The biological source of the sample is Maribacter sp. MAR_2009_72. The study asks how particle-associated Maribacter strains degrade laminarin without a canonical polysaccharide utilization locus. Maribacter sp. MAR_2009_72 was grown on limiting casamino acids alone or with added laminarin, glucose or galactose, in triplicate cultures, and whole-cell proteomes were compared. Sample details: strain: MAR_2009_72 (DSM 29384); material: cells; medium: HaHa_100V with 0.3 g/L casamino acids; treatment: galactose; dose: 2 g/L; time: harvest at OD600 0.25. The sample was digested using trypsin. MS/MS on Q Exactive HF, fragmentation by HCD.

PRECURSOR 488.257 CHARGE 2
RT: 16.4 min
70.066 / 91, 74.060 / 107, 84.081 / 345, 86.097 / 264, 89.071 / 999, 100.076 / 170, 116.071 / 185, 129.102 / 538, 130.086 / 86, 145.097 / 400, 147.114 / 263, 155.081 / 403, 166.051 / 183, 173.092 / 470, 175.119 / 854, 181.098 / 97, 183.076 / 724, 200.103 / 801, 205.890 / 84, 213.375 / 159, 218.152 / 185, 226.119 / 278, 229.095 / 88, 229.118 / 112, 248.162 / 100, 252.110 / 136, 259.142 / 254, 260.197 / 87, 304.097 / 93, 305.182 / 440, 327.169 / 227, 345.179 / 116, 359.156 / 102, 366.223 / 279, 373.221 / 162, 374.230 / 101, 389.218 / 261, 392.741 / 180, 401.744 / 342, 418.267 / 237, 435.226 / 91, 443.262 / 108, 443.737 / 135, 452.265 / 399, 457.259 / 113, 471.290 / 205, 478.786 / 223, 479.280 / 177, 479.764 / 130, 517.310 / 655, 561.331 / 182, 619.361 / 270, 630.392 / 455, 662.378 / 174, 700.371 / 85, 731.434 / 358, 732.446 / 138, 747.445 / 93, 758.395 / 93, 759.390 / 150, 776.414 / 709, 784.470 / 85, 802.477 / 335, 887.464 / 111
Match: AQNTE(me)LSAK
Certainty: 0.90
Formula: C40H70N12O16 | Monoisotopic mass: 974.5033 Da | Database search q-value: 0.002 | Observed mass: 974.499 Da | Residues whose order the peaks leave open: A1-Q2
Peak annotations: imm T (74.060), imm K-NH3 (84.081), imm L/I (86.097), y1-H2O (129.102), y1-NH3 (130.086), y1 (147.114), b2-NH3 (183.076), b2 (200.103), y2 (218.152), y3 (305.182), internal-NTE(me) (359.156), y4 (418.267), y8-H2O++ (443.737), y5 (561.331), y6 (662.378), y7-H2O (758.395), y7-NH3 (759.390), y7 (776.414), y8-NH3 (887.464)